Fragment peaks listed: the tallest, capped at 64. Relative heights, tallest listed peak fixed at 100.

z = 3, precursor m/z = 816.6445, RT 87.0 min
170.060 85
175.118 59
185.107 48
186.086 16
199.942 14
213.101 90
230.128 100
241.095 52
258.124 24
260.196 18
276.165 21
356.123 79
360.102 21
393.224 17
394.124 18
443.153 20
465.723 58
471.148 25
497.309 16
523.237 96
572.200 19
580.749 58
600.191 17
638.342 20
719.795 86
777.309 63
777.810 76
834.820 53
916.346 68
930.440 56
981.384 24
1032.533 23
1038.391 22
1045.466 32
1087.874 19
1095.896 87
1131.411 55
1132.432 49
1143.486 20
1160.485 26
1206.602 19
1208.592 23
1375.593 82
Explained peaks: 175.118 -> y1 | 638.342 -> y5 | 930.440 -> y7 | 465.723 -> y7 2+ | 1045.466 -> y8 | 523.237 -> y8 2+ | 1160.485 -> y9 | 580.749 -> y9 2+ | 719.795 -> y11 2+ | 777.309 -> y12 2+ | 834.820 -> y13 2+ | 916.346 -> y14 2+ | 1038.391 -> y16 2+ | 1095.896 -> y17 2+ | 1131.411 -> y18 2+ | 258.124 -> b2 | 230.128 -> a2 | 360.102 -> internal DDE | 394.124 -> internal YDD | 777.810 -> y12 2+ isotope
Candidates, best first:
1) WADDEYDDYDDDYESGYRR (99%)
Mods: none
Share of listed intensity explained: 58%
Bonds covered: 12 of 18
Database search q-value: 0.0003
Order not shown by the fragments: D4-E5, Y9-D10, Y13-E14, S15-R18

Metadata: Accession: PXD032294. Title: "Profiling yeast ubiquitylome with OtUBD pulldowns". Organism: Saccharomyces cerevisiae. The sample: material: whole cell lysate, affinity pulldown eluate; medium: YPD; time: mid-exponential phase. Protease: trypsin. Spectra were acquired on Q Exactive.